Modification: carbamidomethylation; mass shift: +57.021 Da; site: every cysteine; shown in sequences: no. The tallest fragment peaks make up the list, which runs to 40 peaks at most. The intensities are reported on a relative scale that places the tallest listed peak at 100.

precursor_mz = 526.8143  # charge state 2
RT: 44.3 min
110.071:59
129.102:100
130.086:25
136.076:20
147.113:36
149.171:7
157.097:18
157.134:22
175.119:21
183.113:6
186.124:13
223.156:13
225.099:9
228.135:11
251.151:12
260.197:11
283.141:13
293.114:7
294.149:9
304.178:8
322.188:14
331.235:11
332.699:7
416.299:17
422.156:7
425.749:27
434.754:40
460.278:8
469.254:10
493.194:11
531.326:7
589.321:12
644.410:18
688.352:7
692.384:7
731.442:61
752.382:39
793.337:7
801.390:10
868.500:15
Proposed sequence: ALHSLDIKR, probability 0.99
Precursor error: +0.2 ppm
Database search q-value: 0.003
Observed mass: 1051.614 Da
Ions assigned: imm H at 110.071, a2 at 157.134, y1 at 175.119, int(LH-CO) at 223.156, int(HS) at 225.099, int(LH) at 251.151, b3-H2O at 304.178, b3 at 322.188, y3 at 416.299, y7-H2O 2+ at 425.749, y7 2+ at 434.754, y4 at 531.326, y5 at 644.410, y6 at 731.442, y7 at 868.500

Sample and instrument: Organism of origin: Fusobacterium nucleatum subsp. nucleatum ATCC 23726. Conditions of this sample: strain: ATCC 23726; material: cells; genome: NZ_CP028109.1. Protease used: trypsin. Recorded with HCD fragmentation (instrument: Orbitrap Fusion).